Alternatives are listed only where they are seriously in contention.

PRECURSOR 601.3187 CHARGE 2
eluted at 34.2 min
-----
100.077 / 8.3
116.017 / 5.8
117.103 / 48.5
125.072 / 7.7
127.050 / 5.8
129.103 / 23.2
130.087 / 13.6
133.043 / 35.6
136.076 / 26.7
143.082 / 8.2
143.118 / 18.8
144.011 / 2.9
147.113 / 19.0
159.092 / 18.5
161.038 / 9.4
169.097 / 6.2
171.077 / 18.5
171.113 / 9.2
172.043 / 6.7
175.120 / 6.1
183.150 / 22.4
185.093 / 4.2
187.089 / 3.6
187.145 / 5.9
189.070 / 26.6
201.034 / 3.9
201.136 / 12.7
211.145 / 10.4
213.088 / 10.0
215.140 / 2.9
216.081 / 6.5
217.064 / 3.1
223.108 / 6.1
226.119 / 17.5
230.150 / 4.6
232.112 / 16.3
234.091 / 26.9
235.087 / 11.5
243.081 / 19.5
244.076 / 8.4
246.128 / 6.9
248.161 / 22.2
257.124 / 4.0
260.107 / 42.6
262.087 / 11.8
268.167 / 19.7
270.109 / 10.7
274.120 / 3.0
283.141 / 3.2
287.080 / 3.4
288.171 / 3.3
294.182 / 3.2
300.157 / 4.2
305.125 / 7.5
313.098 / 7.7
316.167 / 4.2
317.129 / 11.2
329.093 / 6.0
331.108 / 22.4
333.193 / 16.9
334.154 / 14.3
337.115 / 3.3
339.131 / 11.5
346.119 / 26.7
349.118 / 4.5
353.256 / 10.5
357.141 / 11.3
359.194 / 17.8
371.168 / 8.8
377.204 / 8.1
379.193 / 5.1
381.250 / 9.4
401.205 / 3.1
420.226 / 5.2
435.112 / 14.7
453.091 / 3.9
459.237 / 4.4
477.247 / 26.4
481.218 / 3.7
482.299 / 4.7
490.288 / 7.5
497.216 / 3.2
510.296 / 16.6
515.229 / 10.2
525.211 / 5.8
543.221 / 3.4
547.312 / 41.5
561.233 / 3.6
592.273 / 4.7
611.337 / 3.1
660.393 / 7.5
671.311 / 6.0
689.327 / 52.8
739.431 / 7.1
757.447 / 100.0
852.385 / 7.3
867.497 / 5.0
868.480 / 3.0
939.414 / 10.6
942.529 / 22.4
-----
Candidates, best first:
1. VC[+57.0215]GQPIGLETK 99%
Calculated monoisotopic mass: 1200.6173 Da
Share of listed intensity explained: 40%
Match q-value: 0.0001
Source protein: ABC transporter domain-containing protein (HMPREF9195_02173, A0AA87TDZ1)
Protein positions: 63-73
Observed mass: 1200.623 Da
Residues the ladder does not order: V1-C2
Peak identities: 147.113: y1, 248.161: y2, 377.204: y3, 490.288: y4, 547.312: y5, 660.393: y6, 757.447: y7, 942.529: y9, 260.107: b2, 317.129: b3, 129.103: y1-H2O, 130.087: y1-NH3, 230.150: y2-H2O, 359.194: y3-H2O, 739.431: y7-H2O, 867.497: y8-H2O, 868.480: y8-NH3, 525.211: b5-NH3, 232.112: a2, 268.167: int PIG, 283.141: int GQP, 300.157: int GLE, 346.119: int C[+57.0215]GQ, 381.250: int PIGL, 401.205: int GLET, 510.296: int PIGLE, 133.043: immonium C(cam)

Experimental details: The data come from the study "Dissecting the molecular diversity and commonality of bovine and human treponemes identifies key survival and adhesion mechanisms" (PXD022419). Recorded for this sample: organism: Treponema sp. T19; material: cell pellet. For digestion, trypsin was used. The mass spectrometer was Q Exactive.